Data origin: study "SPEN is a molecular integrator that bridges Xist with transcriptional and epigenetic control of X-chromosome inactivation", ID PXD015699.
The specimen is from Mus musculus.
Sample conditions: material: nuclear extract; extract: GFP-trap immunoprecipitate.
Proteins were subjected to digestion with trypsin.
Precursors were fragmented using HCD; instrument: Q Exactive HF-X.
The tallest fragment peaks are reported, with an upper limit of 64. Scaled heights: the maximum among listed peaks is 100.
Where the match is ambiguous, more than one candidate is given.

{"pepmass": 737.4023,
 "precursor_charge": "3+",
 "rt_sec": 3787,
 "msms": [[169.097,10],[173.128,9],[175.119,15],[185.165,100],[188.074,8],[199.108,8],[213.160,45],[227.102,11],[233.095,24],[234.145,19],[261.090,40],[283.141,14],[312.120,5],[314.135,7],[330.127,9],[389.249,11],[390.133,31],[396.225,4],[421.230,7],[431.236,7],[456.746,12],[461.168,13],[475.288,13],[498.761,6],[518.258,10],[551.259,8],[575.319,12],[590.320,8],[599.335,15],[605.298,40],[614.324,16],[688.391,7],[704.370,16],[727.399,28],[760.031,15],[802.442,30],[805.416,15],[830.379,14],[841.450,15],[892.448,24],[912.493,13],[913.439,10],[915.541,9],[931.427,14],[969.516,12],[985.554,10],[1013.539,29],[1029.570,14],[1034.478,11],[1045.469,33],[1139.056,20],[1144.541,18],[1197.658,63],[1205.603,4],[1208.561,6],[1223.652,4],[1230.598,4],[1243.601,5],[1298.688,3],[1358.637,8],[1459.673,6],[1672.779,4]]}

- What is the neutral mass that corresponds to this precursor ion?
  Using (m/z − 1.00728) × 3, the mass is 2209.185 Da.

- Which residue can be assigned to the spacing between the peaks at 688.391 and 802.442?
  Peak-to-peak difference 114.051; matches asparagine (N), residue mass 114.043.

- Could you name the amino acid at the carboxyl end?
  Arginine, R.

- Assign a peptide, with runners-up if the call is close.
  TRTPASINATPANINLADLTR
Reliability: 0.99
Other contenders: none

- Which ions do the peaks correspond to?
  175.12 [y1+] | 283.14 [internal PAN] | 389.25 [y3+] | 396.23 [internal PANI] | 421.23 [b8++] | 456.75 [b9++] | 498.76 [b10-NH3++] | 575.32 [y5+] | 590.32 [y11-H2O++] | 599.34 [y11++] | 614.32 [b6+] | 688.39 [y6+] | 727.40 [b7+] | 802.44 [y7+] | 841.45 [b8+] | 912.49 [b9+] | 915.54 [y8+] | 1013.54 [b10+] | 1029.57 [y9+] | 1197.66 [y11+] | 1298.69 [y12+]

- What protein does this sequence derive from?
  Transcription elongation factor SPT6 (Supt6h, Q62383), residues 1530 to 1550; number of other genes with the same peptide: 1.